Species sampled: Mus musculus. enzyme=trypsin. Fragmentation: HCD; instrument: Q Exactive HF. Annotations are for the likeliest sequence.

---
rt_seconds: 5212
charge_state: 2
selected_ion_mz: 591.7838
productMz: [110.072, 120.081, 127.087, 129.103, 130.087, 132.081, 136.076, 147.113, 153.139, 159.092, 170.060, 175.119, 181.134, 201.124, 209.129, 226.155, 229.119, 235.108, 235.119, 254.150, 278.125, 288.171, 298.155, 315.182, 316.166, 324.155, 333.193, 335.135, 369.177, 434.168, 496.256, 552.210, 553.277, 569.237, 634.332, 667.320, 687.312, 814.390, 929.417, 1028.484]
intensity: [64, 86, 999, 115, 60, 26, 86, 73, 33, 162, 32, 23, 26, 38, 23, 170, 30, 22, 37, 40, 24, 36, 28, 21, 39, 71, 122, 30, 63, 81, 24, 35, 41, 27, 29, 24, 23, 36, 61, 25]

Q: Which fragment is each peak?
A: 127.087 a1, 226.155 a2, 159.092 imm W, 333.193 y2, 129.103 y1-H2O, 120.081 imm F, 136.076 imm Y, 434.168 internal DFNG, 147.113 y1, 369.177 b3, 929.417 y7, 130.087 y1-NH3, 553.277 y4, 254.150 b2, 316.166 y2-NH3, 814.390 y6, 335.135 internal NGY, 1028.484 y8, 496.256 y3, 667.320 y5, 687.312 b6, 315.182 y2-H2O

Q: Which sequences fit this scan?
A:
1) [Carbamidomethyl]-PVDFNGYWK | 90%